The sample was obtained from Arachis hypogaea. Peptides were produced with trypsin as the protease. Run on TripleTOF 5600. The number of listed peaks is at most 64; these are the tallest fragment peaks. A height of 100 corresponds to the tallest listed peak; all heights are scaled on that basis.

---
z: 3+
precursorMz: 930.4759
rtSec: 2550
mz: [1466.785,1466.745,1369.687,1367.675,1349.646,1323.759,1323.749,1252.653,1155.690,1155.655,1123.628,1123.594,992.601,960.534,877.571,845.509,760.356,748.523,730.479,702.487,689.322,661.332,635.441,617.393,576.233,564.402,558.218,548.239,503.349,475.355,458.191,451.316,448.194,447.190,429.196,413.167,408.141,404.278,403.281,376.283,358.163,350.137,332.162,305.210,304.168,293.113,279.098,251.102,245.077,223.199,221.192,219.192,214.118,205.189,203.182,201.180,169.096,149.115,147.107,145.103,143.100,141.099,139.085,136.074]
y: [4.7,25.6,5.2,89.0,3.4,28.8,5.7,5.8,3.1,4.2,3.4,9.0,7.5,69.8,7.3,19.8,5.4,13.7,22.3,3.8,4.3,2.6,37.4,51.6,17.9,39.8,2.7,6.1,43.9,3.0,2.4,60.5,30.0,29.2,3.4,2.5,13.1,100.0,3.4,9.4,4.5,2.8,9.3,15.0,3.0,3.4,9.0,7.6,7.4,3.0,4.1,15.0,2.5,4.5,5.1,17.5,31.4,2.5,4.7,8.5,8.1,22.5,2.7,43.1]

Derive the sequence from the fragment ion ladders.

Precursor at m/z 930.4759 and 3+, hence neutral mass 2788.406 Da.

Starting from water plus a proton (19.018), the y series reads from the C-terminus:
y1 451.316: +432.298 = K(+304.21)
y2 564.402: +113.086 = L/I
y3 635.441: +71.039 = A
y4 748.523: +113.082 = L/I
y5 877.571: +129.048 = E
y6 992.601: +115.030 = D
y7 1155.655: +163.054 = Y
y9 1323.749: +168.094 = a gap consistent with A + P
From the final y ion to the whole peptide (MH+): 1465.66 = residues left unassigned

b series (read from the N-terminus; start 1.007, a proton):
b1 404.278: +403.271 = V with the terminal +304.21
b2 503.349: +99.071 = V
b3 617.393: +114.044 = N
b4 730.479: +113.086 = L/I
b5 845.509: +115.030 = D
b6 960.534: +115.025 = D
b7 1123.594: +163.060 = Y
b8 1252.653: +129.059 = E
b9 1367.675: +115.022 = D
b10 1466.745: +99.070 = V

Sequence with mass gaps: (itraq8)-VVNLDDYEDV{168.094}YDELALK(itraq8). I and L are not distinguished.

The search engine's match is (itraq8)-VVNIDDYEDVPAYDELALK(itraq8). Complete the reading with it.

168.094 Da is PA, whose residues add up to 168.090.
Peptide mass: 2788.463 Da (calculated).

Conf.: 0.99
Fragment annotation: 451.316 = y1; 564.402 = y2; 635.441 = y3; 748.523 = y4; 877.571 = y5; 992.601 = y6; 1155.655 = y7; 1323.749 = y9; 404.278 = b1; 503.349 = b2; 617.393 = b3; 730.479 = b4; 845.509 = b5; 960.534 = b6; 1123.594 = b7; 1252.653 = b8; 1367.675 = b9; 1466.745 = b10; 1349.646 = b9-H2O; 376.283 = a1; 475.355 = a2; 702.487 = a4; 169.096 = int PA; 214.118 = int VN; 245.077 = int ED; 251.102 = int DY-CO; 279.098 = int DY; 293.113 = int YE; 332.162 = int PAY; 350.137 = int AYD; 358.163 = int DEL; 408.141 = int DYE; 429.196 = int DELA; 447.190 = int PAYD; 458.191 = int NIDD; 576.233 = int PAYDE; 136.074 = immonium Y